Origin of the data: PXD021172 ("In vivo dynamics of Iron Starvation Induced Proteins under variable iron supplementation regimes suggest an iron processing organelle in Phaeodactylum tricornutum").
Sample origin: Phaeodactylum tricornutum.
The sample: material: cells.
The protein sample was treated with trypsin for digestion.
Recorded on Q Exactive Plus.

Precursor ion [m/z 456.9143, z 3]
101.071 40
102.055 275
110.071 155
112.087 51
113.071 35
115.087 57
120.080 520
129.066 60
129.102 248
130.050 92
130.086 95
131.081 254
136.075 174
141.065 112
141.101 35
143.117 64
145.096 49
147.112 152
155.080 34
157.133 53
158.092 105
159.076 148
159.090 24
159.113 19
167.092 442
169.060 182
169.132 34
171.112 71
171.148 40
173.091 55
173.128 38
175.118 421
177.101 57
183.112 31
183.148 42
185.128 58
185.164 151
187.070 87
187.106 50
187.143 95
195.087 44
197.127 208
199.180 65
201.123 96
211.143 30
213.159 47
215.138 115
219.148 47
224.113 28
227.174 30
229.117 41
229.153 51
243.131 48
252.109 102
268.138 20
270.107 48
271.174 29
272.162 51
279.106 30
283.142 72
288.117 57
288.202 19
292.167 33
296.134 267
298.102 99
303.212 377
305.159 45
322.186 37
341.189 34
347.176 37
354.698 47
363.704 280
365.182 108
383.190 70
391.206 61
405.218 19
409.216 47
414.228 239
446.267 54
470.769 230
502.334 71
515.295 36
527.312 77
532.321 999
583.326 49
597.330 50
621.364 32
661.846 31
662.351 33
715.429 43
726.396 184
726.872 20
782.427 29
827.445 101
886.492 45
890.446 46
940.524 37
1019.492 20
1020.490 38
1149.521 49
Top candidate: EGEILTH[+57.0215]PIFR
Conf.: fairly confident, 90%
Alternative assignments: none
Elemental formula: C62H97N17O18
Monoisotopic mass: 1367.7197 Da
Mass error: +1.0 ppm
Matched intensity: 54%
Bond coverage: 8 of 10
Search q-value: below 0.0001
Organism: Phaeodactylum tricornutum
Precursor neutral mass: 1367.721 Da
Annotated peaks: 532.321 (y(4)); 120.080 (imm. F); 175.118 (y(1)); 363.704 (y(5)++); 102.055 (a(1)); 296.134 (int(TH[+57.0215])); 414.228 (y(6)++); 470.769 (y(7)++); 197.127 (int(LT-H2O)); 726.396 (y(5)); 169.060 (b(2)-H2O); 110.071 (imm. H); 159.076 (a(2)); 215.138 (int(LT)); 158.092 (y(1)-NH3); 827.445 (y(6)); 298.102 (b(3)-H2O); 187.143 (int(LT-CO)); 187.070 (b(2)); 527.312 (y(8)++); 199.180 (int(IL-CO)); 391.206 (int(LTH[+57.0215]-H2O)); 288.117 (a(3)); 112.087 (imm. R-NH3); 243.131 (int(EI)); 409.216 (int(LTH[+57.0215])); 305.159 (y(2)-NH3); 183.148 (int(PI-CO)); 940.524 (y(7)); 322.186 (y(2)); 515.295 (y(4)-NH3); 211.143 (int(PI)); 227.174 (int(IL)); 268.138 (int(TH[+57.0215]-CO)); 405.218 (y(6)-H2O++)